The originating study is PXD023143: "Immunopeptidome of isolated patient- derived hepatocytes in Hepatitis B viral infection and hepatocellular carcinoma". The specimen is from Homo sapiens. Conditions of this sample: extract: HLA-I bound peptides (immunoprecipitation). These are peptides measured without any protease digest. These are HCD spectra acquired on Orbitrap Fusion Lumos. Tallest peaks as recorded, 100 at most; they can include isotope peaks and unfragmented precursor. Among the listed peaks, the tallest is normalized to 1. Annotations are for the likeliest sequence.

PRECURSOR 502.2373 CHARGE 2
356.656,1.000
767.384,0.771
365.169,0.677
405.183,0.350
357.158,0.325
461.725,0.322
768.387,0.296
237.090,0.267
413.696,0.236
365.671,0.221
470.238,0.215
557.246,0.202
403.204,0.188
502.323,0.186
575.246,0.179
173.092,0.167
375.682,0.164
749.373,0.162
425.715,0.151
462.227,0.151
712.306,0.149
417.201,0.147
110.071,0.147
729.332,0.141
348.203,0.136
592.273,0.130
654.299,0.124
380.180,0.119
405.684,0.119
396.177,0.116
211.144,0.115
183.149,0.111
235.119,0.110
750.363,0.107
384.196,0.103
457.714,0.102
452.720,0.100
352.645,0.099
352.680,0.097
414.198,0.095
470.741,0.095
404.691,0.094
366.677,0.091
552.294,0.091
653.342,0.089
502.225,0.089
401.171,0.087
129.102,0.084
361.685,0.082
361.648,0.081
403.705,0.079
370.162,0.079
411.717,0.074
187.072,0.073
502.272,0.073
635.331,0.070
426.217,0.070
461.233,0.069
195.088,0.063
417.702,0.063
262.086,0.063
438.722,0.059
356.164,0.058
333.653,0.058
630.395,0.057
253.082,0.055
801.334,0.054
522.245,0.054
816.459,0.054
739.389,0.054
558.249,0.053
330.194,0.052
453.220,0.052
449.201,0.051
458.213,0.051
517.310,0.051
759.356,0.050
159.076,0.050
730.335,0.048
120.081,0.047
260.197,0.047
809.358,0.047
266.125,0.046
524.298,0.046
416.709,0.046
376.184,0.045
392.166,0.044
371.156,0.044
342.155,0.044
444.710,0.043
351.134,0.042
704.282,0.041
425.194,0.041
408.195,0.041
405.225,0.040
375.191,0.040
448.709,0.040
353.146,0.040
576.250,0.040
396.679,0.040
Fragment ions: 237.090 y2, 351.134 y3, 211.144 b2, 348.203 b3, 405.225 b4, 552.294 b5, 653.342 b6, 767.384 b7, 384.196 b7++, 457.714 b8++, 173.092 y2-CH4SO, 592.273 y6-CH4SO, 729.332 y7-CH4SO, 330.194 b3-H2O, 635.331 b6-H2O, 749.373 b7-H2O, 750.363 b7-NH3, 375.191 b7-H2O++, 375.682 b7-NH3++, 448.709 b8-H2O++, 449.201 b8-NH3++, 183.149 a2, 524.298 a5, 739.389 a7, 470.238 prec-CH4SO++, 342.155 HGF internal, 654.299 PHGFTN internal, 110.071 H immonium, 120.081 F immonium, 376.184 b7-NH3++ 13C, 458.213 b8++ 13C, 470.741 prec-CH4SO++ 13C, 730.335 y7-CH4SO 13C, 768.387 b7 13C
Candidate sequences:
1. LPHGFTNM(+15.99)A, 0.99
Elemental formula: C44H66N12O13S | Calculated monoisotopic mass: 1002.4593 Da | Precursor mass error: +0.7 ppm | Intensity explained: 35% | Bonds covered: 7 of 8 | Protein: Ataxin-2-like protein (ATXN2L, Q8WWM7) | Residues: 953-961 | Protein's organism: Homo sapiens | Precursor neutral mass: 1002.460 Da | Order not fixed by the main ion series: L1-P2